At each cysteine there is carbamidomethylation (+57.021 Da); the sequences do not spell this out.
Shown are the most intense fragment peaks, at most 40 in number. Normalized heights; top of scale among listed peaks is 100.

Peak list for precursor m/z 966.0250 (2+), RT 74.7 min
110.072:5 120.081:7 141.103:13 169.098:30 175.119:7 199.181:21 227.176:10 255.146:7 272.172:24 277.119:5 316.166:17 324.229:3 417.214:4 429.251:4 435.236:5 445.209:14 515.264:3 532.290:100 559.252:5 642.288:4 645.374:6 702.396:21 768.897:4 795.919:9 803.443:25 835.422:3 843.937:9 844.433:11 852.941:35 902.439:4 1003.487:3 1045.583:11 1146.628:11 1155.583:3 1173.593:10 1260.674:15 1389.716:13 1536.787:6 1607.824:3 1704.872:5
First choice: LLPAFENTK[GG]TGIPYPR
Match confidence: near certain
Close rivals: none found
Calculated mass: 1930.0312 Da
Share of listed intensity explained: 91%
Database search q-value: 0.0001
Source protein: ER degradation-enhancing alpha-mannosidase-like protein 1 (EDEM1, Q92611)
Organism: Homo sapiens
Neutral mass: 1930.035 Da
Peaks accounted for:
immonium F	120.081
PA-CO internal	141.103
PA internal	169.098
y1	175.119
a2	199.181
b2	227.176
y2-NH3	255.146
y2	272.172
FE internal	277.119
PAF internal	316.166
b3	324.229
LPAF internal	429.251
y3	435.236
PAFE internal	445.209
y4-NH3	515.264
y4	532.290
PAFEN internal	559.252
y5	645.374
y6	702.396
y12++	768.897
y7	803.443
y14-H2O++	843.937
y14-NH3++	844.433
y14++	852.941
y8	1045.583
y9	1146.628
y10	1260.674
y11	1389.716
y12	1536.787
y13	1607.824
y14	1704.872

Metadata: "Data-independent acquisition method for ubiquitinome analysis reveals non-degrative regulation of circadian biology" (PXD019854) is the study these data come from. Sample organism: Homo sapiens. Conditions of this sample: strain: U2OS; material: cells; treatment: MG132 (proteasome inhibitor); dose: 10 µM; time: 4 h; medium: DMEM with 10% fetal bovine serum; extract: diGly (K-ε-GG) antibody enrichment; fraction: pool P1. Digestion was done with trypsin. Mass spectrometer: Q Exactive. Fragmentation method: HCD.